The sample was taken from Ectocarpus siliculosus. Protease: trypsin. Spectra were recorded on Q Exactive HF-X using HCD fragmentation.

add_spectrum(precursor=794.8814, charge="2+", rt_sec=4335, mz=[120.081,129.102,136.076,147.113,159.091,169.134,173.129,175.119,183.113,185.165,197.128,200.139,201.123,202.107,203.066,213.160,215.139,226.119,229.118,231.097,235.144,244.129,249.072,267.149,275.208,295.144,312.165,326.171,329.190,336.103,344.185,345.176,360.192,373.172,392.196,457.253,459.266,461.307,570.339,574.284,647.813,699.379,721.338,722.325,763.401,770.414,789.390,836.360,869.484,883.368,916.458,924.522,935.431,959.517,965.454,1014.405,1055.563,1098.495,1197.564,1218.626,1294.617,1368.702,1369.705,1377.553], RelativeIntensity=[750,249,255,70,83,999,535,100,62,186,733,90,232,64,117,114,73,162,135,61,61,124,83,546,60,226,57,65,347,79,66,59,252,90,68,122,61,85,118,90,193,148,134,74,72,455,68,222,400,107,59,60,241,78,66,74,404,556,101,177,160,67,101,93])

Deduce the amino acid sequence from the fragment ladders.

The precursor at m/z 794.8814 with charge 2+ has a neutral mass of 1587.748 Da.

y series, C-terminal end first, starting from the mass of water plus a proton (19.018):
y2 249.072: +230.054 = a mass that would fit D + D
y3 336.103: +87.031 = S
y? 721.338: +385.235 = residues not identified by this step
y? 836.360: +115.022 = D
y? 935.431: +99.071 = V
y? 1098.495: +163.064 = Y
y? 1197.564: +99.069 = V
y? 1294.617: +97.053 = P
Mass difference, last y ion to MH+: 294.14 = a mass that would fit F + F

b series, reading in from the N-terminus, initial value a proton (1.007):
b2 295.144: +294.137 = a mass that would fit F + F
b3 392.196: +97.052 = P

The steps fix [gap 294.137]PVYVD[gap 385.235]S[gap 230.054], where a mass stands for residues that they leave open.

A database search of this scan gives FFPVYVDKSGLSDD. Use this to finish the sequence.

294.137 = FF (calculated 294.137)
385.235 = KSGL (calculated 385.233)
230.054 = DD (calculated 230.054)
Its calculated mass is 1587.746 Da, and the precursor gives 1587.748.

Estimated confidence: high
Fragment ions: {"Imm-F": 120.081, "Imm-Y": 136.076, "y2": 249.072, "a2": 267.149, "b2": 295.144, "y3": 336.103, "internal-SGLS": 345.176, "internal-PVY": 360.192, "internal-GLSD": 373.172, "b3": 392.196, "internal-PVYVD": 574.284, "y12^2+": 647.813, "y7": 721.338, "y8": 836.360, "y9": 935.431, "y10": 1098.495, "y11": 1197.564, "y12": 1294.617}